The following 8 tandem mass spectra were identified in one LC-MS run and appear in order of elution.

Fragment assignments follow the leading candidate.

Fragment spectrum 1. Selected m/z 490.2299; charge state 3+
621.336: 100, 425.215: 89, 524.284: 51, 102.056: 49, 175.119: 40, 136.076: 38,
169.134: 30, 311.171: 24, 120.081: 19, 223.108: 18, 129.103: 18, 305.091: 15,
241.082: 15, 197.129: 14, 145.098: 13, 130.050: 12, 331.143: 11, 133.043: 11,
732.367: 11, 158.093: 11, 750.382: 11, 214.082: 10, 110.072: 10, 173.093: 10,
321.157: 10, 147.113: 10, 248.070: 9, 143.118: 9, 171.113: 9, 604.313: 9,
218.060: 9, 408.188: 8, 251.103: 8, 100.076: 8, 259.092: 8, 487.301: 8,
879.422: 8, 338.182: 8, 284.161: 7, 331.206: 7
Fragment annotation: 175.119 (y1 +R) | 338.182 (y2 +Y) | 425.215 (y3 +S) | 524.284 (y4 +V) | 621.336 (y5 +P) | 311.171 (y5^2) | 750.382 (y6 +E) | 879.422 (y7 +E) | 173.093 (b2 +AT) | 158.093 (y1-17) | 321.157 (y2-17) | 408.188 (y3-17) | 604.313 (y5-17) | 732.367 (y6-18) | 145.098 (a2) | 143.118 (internal GL-28) | 169.134 (internal PV-28) | 171.113 (internal GL) | 197.129 (internal PV) | 218.060 (internal C[Carbamidomethyl]G) | 223.108 (internal SY-28) | 241.082 (internal EE-18) | 248.070 (internal SC[Carbamidomethyl]) | 251.103 (internal SY) | 259.092 (internal EE) | 284.161 (internal PVS) | 305.091 (internal SC[Carbamidomethyl]G) | 331.143 (internal C[Carbamidomethyl]GL) | 102.056 (immonium E) | 133.043 (immonium C(cam)) | 136.076 (immonium Y)
Assignment: ATSC[Carbamidomethyl]GLEEPVSYR - 99%
Modified residues: carbamidomethylation on C4
Bonds covered: 8 of 12

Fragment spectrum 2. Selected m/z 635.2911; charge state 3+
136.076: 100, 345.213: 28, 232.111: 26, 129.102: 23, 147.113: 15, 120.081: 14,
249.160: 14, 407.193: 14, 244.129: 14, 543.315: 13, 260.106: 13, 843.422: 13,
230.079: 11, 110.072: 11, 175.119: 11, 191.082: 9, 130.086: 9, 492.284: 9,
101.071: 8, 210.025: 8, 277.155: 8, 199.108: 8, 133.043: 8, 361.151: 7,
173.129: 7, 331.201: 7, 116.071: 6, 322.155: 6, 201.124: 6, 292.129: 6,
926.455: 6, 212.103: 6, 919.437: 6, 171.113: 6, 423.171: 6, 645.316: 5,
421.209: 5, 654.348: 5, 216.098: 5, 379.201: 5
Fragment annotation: 147.113 (y1 +K) | 345.213 (y3 +PT) | 543.315 (y5 +PT) | 843.422 (y8 +GNE) | 260.106 (b2 +C[Carbamidomethyl]V) | 423.171 (b3 +Y) | 129.102 (y1-18) | 130.086 (y1-17) | 116.071 (y2-17^2) | 654.348 (y6-18) | 926.455 (y9-64) | 133.043 (a1) | 232.111 (a2) | 171.113 (internal PT-28) | 173.129 (internal SL-28) | 199.108 (internal PT) | 201.124 (internal SL) | 216.098 (internal QS) | 249.160 (internal LY-28) | 277.155 (internal LY) | 292.129 (internal YQ) | 101.071 (immonium Q) | 136.076 (immonium Y)
Assignment: C[Carbamidomethyl]VYQSLYM[Oxidation]GNEPTPTK - 90%
Modified residues: carbamidomethylation on C1 and oxidation on M8
Bonds covered: 6 of 15

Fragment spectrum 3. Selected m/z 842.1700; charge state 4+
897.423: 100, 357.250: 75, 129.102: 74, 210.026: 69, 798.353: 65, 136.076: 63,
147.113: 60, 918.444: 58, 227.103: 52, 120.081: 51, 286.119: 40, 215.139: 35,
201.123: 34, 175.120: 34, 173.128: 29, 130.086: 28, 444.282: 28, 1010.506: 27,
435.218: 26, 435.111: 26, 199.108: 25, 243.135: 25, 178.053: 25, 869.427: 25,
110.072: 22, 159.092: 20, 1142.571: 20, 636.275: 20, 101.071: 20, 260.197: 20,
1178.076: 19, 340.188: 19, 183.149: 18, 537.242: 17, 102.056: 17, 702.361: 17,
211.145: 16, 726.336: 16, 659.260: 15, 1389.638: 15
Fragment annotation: 147.113 (y1 +K) | 260.197 (y2 +I) | 357.250 (y3 +P) | 444.282 (y4 +S) | 702.361 (y6 +EE) | 918.444 (y8 +SE) | 1178.076 (y20^2) | 537.242 (b5) | 798.353 (b7 +FN) | 897.423 (b8 +V) | 1010.506 (b9 +I) | 129.102 (y1-18) | 130.086 (y1-17) | 869.427 (a8) | 173.128 (internal LS-28) | 183.149 (internal IP-28) | 199.108 (internal PE-28) | 201.123 (internal LS) | 211.145 (internal IP) | 215.139 (internal EL-28) | 227.103 (internal PE) | 243.135 (internal EL) | 340.188 (internal IPE) | 726.336 (internal PELEQE) | 101.071 (immonium Q) | 102.056 (immonium E) | 110.072 (immonium H) | 120.081 (immonium F)
Assignment: AQEHAFNVIPELEQEKLDQNLSEEESPIK with an M+1 precursor - 85%
Modified residues: none
Bonds covered: 10 of 28

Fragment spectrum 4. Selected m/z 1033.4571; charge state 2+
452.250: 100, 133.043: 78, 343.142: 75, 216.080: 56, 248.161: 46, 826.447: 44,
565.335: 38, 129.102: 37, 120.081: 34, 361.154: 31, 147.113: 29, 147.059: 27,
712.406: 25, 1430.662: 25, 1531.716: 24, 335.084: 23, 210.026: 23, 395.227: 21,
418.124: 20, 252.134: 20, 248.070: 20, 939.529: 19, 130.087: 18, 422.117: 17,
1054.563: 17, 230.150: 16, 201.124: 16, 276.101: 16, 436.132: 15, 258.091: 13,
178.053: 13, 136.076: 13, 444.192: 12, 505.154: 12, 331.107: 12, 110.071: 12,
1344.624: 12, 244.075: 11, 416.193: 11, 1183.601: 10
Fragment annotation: 147.113 (y1 +K) | 248.161 (y2 +T) | 395.227 (y3 +F) | 452.250 (y4 +G) | 565.335 (y5 +L) | 712.406 (y6 +F) | 826.447 (y7 +N) | 939.529 (y8 +I) | 1054.563 (y9 +D) | 1183.601 (y10 +E) | 1430.662 (y12 +SC[Carbamidomethyl]) | 1531.716 (y13 +T) | 130.087 (y1-17) | 230.150 (y2-18) | 129.102 (a1) | 248.070 (internal SC[Carbamidomethyl]) | 120.081 (immonium F) | 133.043 (immonium C(cam))
Assignment: [Carbamyl]-LSC[Carbamidomethyl]MTSC[Carbamidomethyl]EDINFLGFTK - 99%
Modified residues: carbamylation on the N-terminus, carbamidomethylation on C3 and carbamidomethylation on C7
Bonds covered: 12 of 16

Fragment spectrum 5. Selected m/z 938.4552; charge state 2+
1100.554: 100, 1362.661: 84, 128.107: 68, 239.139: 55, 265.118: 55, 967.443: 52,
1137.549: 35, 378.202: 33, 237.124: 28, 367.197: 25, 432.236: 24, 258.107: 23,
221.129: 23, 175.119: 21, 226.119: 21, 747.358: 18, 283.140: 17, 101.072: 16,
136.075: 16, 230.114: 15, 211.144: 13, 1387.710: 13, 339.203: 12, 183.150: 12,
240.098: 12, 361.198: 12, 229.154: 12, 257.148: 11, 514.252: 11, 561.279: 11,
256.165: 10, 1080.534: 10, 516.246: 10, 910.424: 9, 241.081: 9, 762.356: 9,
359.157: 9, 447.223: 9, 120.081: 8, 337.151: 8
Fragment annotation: 175.119 (y1 +R) | 361.198 (y2 +W) | 432.236 (y3 +A) | 561.279 (y4 +E) | 747.358 (y5 +W) | 910.424 (y6 +Y) | 967.443 (y7 +G) | 1080.534 (y8 +L) | 1137.549 (y9 +G) | 1362.661 (y11 +PQ) | 257.148 (b2 +[Acetyl]-IT) | 514.252 (b4 +QE) | 239.139 (b2-18) | 367.197 (b3-18) | 128.107 (a1) | 229.154 (a2) | 226.119 (internal PQ) | 230.114 (internal TQ) | 240.098 (internal QE-18) | 258.107 (internal QE) | 283.140 (internal PQG) | 359.157 (internal TQE) | 101.072 (immonium Q) | 136.075 (immonium Y)
Assignment: [Acetyl]-ITQEPQGLGYWEAWR - 99%
Modified residues: acetylation on the N-terminus
Bonds covered: 11 of 14

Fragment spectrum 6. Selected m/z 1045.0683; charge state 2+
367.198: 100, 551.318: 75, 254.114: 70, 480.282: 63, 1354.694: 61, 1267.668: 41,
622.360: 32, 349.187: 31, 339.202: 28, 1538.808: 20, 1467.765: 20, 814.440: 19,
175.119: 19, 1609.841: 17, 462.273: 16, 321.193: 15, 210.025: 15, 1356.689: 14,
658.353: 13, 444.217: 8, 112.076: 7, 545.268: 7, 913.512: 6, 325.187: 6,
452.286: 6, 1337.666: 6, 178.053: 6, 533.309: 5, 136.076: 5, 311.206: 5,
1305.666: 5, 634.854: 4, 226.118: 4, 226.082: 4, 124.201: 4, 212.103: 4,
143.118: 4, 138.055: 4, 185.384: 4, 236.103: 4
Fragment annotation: 175.119 (y1 +R) | 444.217 (y4 +GPD) | 545.268 (y5 +T) | 658.353 (y6 +L) | 814.440 (y8 +GV) | 913.512 (y9 +V) | 1267.668 (y12 +PQE) | 1354.694 (y13 +S) | 1467.765 (y14 +I) | 1538.808 (y15 +A) | 1609.841 (y16 +A) | 254.114 (b3 +[Acetyl]-PGG) | 367.198 (b4 +L) | 480.282 (b5 +L) | 551.318 (b6 +A) | 622.360 (b7 +A) | 1337.666 (y13-17) | 236.103 (b3-18) | 349.187 (b4-18) | 462.273 (b5-18) | 533.309 (b6-18) | 112.076 (a1) | 226.118 (a3) | 339.202 (a4) | 452.286 (a5)
Assignment: [Acetyl]-PGGLLAAISPQEVGVLTGPDR - 99%
Modified residues: acetylation on the N-terminus
Bonds covered: 13 of 20

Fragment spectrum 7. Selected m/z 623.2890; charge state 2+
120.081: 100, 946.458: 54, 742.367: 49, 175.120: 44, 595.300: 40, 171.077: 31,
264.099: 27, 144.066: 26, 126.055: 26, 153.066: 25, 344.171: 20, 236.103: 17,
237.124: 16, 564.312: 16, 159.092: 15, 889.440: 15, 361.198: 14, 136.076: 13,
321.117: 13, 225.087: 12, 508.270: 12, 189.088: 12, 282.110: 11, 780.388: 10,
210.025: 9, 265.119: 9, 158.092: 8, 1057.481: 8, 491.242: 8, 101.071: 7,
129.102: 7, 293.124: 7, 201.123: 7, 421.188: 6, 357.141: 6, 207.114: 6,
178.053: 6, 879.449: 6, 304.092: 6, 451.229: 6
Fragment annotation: 175.120 (y1 +R) | 361.198 (y2 +W) | 508.270 (y3 +F) | 595.300 (y4 +S) | 742.367 (y5 +F) | 889.440 (y6 +F) | 946.458 (y7 +G) | 357.141 (b3 +[Acetyl]-EQG) | 158.092 (y1-17) | 344.171 (y2-17) | 491.242 (y3-17) | 1057.481 (y8-17) | 282.110 (b2-18) | 144.066 (a1) | 421.188 (internal SFW) | 101.071 (immonium Q) | 120.081 (immonium F) | 159.092 (immonium W)
Assignment: [Acetyl]-EQGFFSFWR - 99%
Modified residues: acetylation on the N-terminus
Bonds covered: 7 of 8

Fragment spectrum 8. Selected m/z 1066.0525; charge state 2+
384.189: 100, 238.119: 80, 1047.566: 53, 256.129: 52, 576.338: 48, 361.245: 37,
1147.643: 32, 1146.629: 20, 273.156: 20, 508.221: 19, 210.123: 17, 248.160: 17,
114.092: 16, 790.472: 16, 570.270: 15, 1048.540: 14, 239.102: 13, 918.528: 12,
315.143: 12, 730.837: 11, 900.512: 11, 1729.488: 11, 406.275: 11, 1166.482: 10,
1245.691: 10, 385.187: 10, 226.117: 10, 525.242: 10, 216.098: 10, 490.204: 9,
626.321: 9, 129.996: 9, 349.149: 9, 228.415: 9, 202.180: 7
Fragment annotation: 248.160 (y2 +TK) | 361.245 (y3 +L) | 576.338 (y5 +SQ) | 790.472 (y7 +TL) | 918.528 (y8 +Q) | 1047.566 (y9 +E) | 1146.629 (y10 +V) | 1245.691 (y11 +V) | 256.129 (b2 +[Acetyl]-VN) | 384.189 (b3 +Q) | 570.270 (b4 +W) | 900.512 (y8-18) | 238.119 (b2-18) | 239.102 (b2-17) | 114.092 (a1) | 216.098 (internal TN)
Assignment: [Acetyl]-VNQWTTNVVEQTLSQLTK - 99%
Modified residues: acetylation on the N-terminus
Bonds covered: 11 of 17

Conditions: The sample was prepared from Homo sapiens. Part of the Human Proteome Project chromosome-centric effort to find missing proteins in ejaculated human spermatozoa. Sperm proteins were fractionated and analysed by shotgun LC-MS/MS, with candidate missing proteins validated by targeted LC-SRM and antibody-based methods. Experimental condition: material: ejaculated spermatozoa. The digest was prepared with trypsin. Fragmentation = HCD.